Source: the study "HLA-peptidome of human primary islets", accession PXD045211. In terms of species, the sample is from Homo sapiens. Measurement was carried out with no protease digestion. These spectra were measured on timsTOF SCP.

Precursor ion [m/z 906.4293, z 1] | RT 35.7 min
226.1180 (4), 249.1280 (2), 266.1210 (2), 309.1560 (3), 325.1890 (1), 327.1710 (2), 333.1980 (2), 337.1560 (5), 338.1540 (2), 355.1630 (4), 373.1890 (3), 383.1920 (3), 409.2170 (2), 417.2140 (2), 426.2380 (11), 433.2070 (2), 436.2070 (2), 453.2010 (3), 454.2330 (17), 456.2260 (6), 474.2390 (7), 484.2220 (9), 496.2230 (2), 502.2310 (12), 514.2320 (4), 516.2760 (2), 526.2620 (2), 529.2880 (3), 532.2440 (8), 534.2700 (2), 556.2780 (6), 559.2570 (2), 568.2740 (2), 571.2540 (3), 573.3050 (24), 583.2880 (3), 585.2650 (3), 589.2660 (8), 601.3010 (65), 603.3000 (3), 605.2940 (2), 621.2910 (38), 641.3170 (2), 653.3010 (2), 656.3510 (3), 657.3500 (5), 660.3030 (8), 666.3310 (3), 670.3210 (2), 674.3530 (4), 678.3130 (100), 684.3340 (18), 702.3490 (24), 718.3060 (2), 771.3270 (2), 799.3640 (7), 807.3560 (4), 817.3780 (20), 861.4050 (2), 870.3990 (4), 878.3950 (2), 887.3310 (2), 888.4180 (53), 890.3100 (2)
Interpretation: VEGPAFTDA
How sure: 0.99
Chemical formula: C40H59N9O15
Calculated monoisotopic mass: 905.4131 Da
Precursor error: +9.9 ppm
Bonds covered: 8 of 8
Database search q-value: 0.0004
Protein match: Protein Niban 2 (NIBAN2, Q96TA1)
Protein positions: 204-212
Organism: Homo sapiens
Observed mass: 905.422 Da
Peak identities:
  226.1180 int. GPA
  249.1280 int. FT
  355.1630 int. EGPA
  373.1890 int. GPAF
  383.1920 b(4)
  417.2140 int. PAFT
  426.2380 a(5)
  453.2010 y(4)
  454.2330 b(5)
  532.2440 int. PAFTD
  573.3050 a(6)
  583.2880 b(6)-H2O
  601.3010 b(6)
  621.2910 y(6)
  660.3030 y(7)-H2O
  674.3530 a(7)
  678.3130 y(7)
  684.3340 b(7)-H2O
  702.3490 b(7)
  799.3640 b(8)-H2O
  807.3560 y(8)
  817.3780 b(8)
  888.4180 precursor-H2O